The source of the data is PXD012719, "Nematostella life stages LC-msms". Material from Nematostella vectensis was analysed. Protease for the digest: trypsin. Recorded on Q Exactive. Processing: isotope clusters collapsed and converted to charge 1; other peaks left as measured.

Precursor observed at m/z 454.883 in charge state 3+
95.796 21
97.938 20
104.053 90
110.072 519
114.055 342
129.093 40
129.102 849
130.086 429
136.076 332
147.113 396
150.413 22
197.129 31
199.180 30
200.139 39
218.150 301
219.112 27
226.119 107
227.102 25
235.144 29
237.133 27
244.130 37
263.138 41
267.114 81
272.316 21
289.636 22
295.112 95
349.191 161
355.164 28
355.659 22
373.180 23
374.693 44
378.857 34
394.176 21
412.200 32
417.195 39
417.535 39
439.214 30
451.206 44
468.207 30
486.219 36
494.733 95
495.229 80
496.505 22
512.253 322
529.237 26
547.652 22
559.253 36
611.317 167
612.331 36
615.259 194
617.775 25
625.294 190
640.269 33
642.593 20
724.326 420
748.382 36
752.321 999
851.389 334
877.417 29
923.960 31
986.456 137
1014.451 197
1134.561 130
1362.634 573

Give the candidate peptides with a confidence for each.
[+42.0106]-ADKEEHVYMAK (prob. 0.99)

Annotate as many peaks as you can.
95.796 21 ?
97.938 20 ?
104.053 90 imm(M)
110.072 519 imm(H)
114.055 342 b(1)
129.093 40 ?
129.102 849 y(1)-H2O
130.086 429 y(1)-NH3
136.076 332 imm(Y)
147.113 396 y(1)
150.413 22 ?
197.129 31 ?
199.180 30 ?
200.139 39 y(2)-H2O
218.150 301 y(2)
219.112 27 ?
226.119 107 ?
227.102 25 ?
235.144 29 int VY-CO
237.133 27 int HV
244.130 37 int DK
263.138 41 int VY
267.114 81 int YM-CO
272.316 21 ?
289.636 22 ?
295.112 95 int YM
349.191 161 y(3)
355.164 28 ?
355.659 22 ?
373.180 23 ?
374.693 44 y(6)²⁺
378.857 34 y(9)³⁺
394.176 21 int VYM
412.200 32 ?
417.195 39 b(7)-H2O²⁺
417.535 39 ?
439.214 30 y(7)²⁺
451.206 44 ?
468.207 30 b(4)-H2O
486.219 36 b(4)
494.733 95 y(8)-H2O²⁺
495.229 80 y(4)-NH3
496.505 22 ?
512.253 322 y(4)
529.237 26 int EHVY
547.652 22 ?
559.253 36 ?
611.317 167 y(5)
612.331 36 ?
615.259 194 b(5)
617.775 25 ?
625.294 190 y(10)²⁺
640.269 33 ?
642.593 20 ?
724.326 420 a(6)
748.382 36 y(6)
752.321 999 b(6)
851.389 334 b(7)
877.417 29 y(7)
923.960 31 ?
986.456 137 a(8)
1014.451 197 b(8)
1134.561 130 y(9)
1362.634 573 precursor